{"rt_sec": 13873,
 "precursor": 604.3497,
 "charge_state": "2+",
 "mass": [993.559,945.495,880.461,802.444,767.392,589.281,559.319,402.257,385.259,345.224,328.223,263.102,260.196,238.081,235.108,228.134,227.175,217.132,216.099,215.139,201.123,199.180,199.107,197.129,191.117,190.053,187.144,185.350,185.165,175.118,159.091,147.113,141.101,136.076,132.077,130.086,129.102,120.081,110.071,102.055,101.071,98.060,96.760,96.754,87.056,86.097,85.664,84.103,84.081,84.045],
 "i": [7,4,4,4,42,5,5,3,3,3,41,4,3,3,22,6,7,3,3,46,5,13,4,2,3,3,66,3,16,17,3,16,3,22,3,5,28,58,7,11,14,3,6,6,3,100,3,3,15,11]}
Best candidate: TILIPTFSTSK
Assignment confidence: high
Calculated mass: 1206.6860 Da
Precursor mass error: -0.9 ppm
Share of listed intensity explained: 71%
Backbone bonds with an ion: 4 of 10
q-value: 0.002
Measured neutral mass: 1206.685 Da
Order taken from the database: T1-I2, P5-S10
Fragment annotation: 147.11 y1; 767.39 y7; 993.56 y9; 215.14 b2; 328.22 b3; 129.10 y1-H2O; 130.09 y1-NH3; 197.13 b2-H2O; 187.14 a2; 199.11 int PT; 199.18 int IL-CO; 227.18 int IL; 235.11 int FS; 84.08 immonium K-NH3; 86.10 immonium L/I; 120.08 immonium F

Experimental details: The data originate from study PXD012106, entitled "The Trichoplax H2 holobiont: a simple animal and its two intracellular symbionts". Derived from Trichoplax sp. H2. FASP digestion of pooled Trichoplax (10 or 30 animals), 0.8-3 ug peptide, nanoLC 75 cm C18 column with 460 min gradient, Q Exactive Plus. The sample: material: whole animals. Digestion was done with trypsin. Which fragmentation method? HCD.